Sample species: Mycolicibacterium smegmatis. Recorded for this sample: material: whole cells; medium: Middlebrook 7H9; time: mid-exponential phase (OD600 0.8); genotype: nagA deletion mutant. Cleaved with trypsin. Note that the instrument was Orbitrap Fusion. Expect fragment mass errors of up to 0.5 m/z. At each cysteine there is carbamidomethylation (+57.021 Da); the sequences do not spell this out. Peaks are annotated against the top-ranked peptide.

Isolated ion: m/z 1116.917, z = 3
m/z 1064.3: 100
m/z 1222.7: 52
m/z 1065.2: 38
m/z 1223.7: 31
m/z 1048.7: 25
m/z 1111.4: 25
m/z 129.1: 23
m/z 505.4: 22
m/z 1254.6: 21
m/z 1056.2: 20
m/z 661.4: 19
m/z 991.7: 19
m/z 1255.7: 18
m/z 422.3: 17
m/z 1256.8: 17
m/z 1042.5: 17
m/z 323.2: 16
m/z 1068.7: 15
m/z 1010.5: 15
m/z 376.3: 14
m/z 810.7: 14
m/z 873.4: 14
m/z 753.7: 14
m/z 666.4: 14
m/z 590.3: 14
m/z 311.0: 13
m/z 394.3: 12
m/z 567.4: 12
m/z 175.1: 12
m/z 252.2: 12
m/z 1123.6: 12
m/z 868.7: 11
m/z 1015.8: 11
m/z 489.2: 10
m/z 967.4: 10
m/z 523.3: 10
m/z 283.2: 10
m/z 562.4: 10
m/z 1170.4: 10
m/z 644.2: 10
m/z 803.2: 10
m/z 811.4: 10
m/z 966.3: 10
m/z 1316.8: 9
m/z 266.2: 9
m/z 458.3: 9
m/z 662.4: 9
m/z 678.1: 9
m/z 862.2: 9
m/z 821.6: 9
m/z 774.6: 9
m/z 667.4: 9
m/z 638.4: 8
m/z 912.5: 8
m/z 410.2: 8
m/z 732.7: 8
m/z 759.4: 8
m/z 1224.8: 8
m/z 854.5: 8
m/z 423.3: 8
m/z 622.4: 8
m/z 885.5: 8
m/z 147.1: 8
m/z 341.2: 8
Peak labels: 129.1 is y1-H2O+ or b2++; 147.1 is y1+; 376.3 is y3+; 394.3 is b4-NH3+; 489.2 is y4+; 562.4 is b12++; 567.4 is b6+; 590.3 is y5+; 638.4 is a7+; 661.4 is y6+; 662.4 is y6+ isotope; 666.4 is b7+; 821.6 is b9-NH3+; 1010.5 is b11+; 1015.8 is y19++; 1042.5 is y9+; 1064.3 is y20++; 1123.6 is b12+; 1170.4 is y22++; 1222.7 is b13+; 1223.7 is b13+ isotope; 1254.6 is y11+; 1255.7 is y11+ isotope
Call: KQGPGVVTAGDIVPPAGVTVHNPDMHIATLNDK
Confidence in the match: 0.99
Chemical formula: C146H238N42O46S
Share of listed intensity explained: 46%
Bonds covered: 13 of 32
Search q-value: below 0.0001
Protein match: DNA-directed RNA polymerase subunit alpha (rpoA, A0QSL8)
Residues: 99-131
Neutral mass: 3347.729 Da